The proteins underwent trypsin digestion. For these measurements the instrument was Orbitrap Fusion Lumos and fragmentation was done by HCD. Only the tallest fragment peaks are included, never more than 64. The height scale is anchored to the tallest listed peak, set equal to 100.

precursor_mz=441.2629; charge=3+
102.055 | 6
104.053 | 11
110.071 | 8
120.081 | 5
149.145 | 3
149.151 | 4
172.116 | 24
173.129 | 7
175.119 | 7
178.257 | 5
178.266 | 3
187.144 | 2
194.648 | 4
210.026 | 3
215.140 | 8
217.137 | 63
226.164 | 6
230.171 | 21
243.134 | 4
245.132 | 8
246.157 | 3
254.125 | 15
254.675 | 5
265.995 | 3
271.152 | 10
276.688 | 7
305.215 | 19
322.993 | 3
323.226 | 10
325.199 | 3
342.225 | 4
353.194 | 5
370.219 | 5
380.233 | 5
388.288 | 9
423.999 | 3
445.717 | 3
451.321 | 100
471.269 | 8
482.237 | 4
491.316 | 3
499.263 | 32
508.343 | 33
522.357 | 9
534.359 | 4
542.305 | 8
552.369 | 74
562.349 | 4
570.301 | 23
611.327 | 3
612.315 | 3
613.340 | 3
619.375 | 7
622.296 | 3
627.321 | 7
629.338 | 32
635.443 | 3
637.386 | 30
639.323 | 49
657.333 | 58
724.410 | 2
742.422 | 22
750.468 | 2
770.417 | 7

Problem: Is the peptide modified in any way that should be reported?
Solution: Yes. Reportable: a TMTpro tag on K9.

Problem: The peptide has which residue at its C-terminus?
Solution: Lysine, symbol K.

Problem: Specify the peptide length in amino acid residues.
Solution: Number of residues: 9.

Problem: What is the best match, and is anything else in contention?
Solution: NRVEASITK[+304.2071] [0.99]

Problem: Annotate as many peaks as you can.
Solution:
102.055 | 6 imm E
104.053 | 11 ?
110.071 | 8 ?
120.081 | 5 ?
149.145 | 3 ?
149.151 | 4 ?
172.116 | 24 ?
173.129 | 7 ?
175.119 | 7 ?
178.257 | 5 ?
178.266 | 3 ?
187.144 | 2 internal IT-CO
194.648 | 4 ?
210.026 | 3 ?
215.140 | 8 internal IT
217.137 | 63 ?
226.164 | 6 y1^2+
230.171 | 21 ?
243.134 | 4 ?
245.132 | 8 ?
246.157 | 3 ?
254.125 | 15 b2-NH3
254.675 | 5 ?
265.995 | 3 ?
271.152 | 10 b2
276.688 | 7 y2^2+
305.215 | 19 intact tag
322.993 | 3 ?
323.226 | 10 ?
325.199 | 3 ?
342.225 | 4 a3
353.194 | 5 b3-NH3
370.219 | 5 b3
380.233 | 5 ?
388.288 | 9 ?
423.999 | 3 ?
445.717 | 3 ?
451.321 | 100 y1
471.269 | 8 a4
482.237 | 4 b4-NH3
491.316 | 3 ?
499.263 | 32 b4
508.343 | 33 ?
522.357 | 9 ?
534.359 | 4 y2-H2O
542.305 | 8 a5
552.369 | 74 y2
562.349 | 4 ?
570.301 | 23 b5
611.327 | 3 ?
612.315 | 3 ?
613.340 | 3 ?
619.375 | 7 ?
622.296 | 3 ?
627.321 | 7 ?
629.338 | 32 a6
635.443 | 3 ?
637.386 | 30 ?
639.323 | 49 b6-H2O
657.333 | 58 b6
724.410 | 2 ?
742.422 | 22 a7
750.468 | 2 ?
770.417 | 7 b7